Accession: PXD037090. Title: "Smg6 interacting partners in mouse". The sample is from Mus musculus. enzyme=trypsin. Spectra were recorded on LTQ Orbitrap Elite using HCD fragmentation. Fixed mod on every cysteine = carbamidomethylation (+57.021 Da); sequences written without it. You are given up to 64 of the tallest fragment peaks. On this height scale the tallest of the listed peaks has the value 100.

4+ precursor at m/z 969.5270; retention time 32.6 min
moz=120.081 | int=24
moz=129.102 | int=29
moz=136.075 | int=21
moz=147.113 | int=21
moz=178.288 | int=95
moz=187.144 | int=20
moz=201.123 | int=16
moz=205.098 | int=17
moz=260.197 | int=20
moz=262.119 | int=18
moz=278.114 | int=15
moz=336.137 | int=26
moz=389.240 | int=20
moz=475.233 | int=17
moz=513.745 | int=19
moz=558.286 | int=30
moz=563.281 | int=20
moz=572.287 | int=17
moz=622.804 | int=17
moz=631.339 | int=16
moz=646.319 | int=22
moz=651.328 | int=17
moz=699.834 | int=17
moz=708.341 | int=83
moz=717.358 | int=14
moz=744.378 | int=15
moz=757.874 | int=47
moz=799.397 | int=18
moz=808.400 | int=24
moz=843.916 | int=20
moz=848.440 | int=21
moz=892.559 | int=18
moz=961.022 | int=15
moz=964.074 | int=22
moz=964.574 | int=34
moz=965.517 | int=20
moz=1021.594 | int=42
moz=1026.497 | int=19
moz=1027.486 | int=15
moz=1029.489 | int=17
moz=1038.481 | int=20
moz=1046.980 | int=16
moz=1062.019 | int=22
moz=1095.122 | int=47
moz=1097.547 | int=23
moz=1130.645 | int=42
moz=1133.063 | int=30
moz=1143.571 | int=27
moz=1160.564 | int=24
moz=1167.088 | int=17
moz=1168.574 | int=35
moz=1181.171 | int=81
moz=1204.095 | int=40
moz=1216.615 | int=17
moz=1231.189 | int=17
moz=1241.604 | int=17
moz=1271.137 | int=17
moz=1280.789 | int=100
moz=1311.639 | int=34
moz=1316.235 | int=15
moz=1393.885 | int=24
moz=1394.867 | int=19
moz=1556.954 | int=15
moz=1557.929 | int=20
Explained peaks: 147.113 y1 +K, 260.197 y2 +L, 389.240 y3 +E, 1280.789 y11, 1393.885 y12 +L, 1556.954 y13 +Y, 964.074 y17++, 1021.594 y18++ +D, 1095.122 y19++ +F, 1130.645 y20++ +A, 1181.171 y21++ +T, 1316.235 y24++ +GNV, 205.098 b2 +FG, 336.137 b3 +M, 1143.571 b10, 572.287 b10++, 622.804 b11++ +T, 651.328 b12++ +G, 708.341 b13++ +N, 757.874 b14++ +V, 808.400 b15++ +T, 843.916 b16++ +A, 1046.980 b20++, 1241.604 b23++ +ILY, 129.102 y1-H2O, 1026.497 b9-H2O, 1027.486 b9-NH3, 513.745 b9-H2O++, 563.281 b10-H2O++, 699.834 b13-NH3++, 799.397 b15-H2O++, 1038.481 b20-NH3++, 201.123 int(VT), 120.081 F immonium, 136.075 Y immonium, 964.574 y17++ M+1
Top hit: FGMLKDHQSVTGNVTAFDGSILYLPVKLQQVVELK
Conf.: 99%
Bonds covered: 18 of 34
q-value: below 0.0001
Source protein: Piwi-like protein 2 (Piwil2, Q8CDG1)
Position in protein: 256-290